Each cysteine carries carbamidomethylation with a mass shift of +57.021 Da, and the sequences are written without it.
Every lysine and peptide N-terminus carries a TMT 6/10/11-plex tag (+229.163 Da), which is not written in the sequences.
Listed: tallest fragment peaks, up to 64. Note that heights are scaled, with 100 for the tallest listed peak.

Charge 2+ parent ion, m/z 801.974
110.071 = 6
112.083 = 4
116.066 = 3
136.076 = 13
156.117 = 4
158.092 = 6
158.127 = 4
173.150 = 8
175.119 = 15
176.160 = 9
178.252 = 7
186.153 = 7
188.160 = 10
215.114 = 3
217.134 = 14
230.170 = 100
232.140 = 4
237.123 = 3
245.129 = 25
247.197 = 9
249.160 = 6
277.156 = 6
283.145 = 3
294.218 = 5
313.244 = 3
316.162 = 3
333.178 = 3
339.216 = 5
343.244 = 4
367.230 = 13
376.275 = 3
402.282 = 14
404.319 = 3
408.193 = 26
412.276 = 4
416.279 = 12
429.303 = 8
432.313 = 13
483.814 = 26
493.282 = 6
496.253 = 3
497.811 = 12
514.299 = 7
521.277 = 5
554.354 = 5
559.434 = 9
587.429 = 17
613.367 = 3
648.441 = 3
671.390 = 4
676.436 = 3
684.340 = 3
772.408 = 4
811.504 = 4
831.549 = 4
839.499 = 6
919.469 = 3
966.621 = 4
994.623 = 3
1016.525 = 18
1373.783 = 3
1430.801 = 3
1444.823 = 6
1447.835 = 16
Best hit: KPFYLYTGR, 0.99
Mods: only the fixed ones; Molecular formula: C72[13C]8H121N15[15N]2O17; Bonds covered: 7 of 8; Taxon: Homo sapiens; Measured neutral mass: 1601.933 Da
Peak labels: 175.119: y1 | 232.140: y2 | 496.253: y4 | 772.408: y6 | 919.469: y7 | 1016.525: y8 | 587.429: b1 | 831.549: b3 | 994.623: b4 | 497.811: b4^2+ | 554.354: b5^2+ | 158.092: y1-NH3 | 215.114: y2-NH3 | 316.162: y3-NH3 | 559.434: a1 | 966.621: a4 | 408.193: internal PFY | 521.277: internal PFYL | 684.340: internal PFYLY | 136.076: immonium Y | 230.170: intact tag

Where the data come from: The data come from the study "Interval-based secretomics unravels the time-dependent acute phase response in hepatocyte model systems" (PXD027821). Origin (species): Homo sapiens. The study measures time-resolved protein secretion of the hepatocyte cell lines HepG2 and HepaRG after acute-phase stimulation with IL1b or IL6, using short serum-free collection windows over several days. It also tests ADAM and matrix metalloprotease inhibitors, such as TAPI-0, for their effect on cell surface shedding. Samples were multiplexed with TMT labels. Cleaved with trypsin. Which instrument? Q Exactive.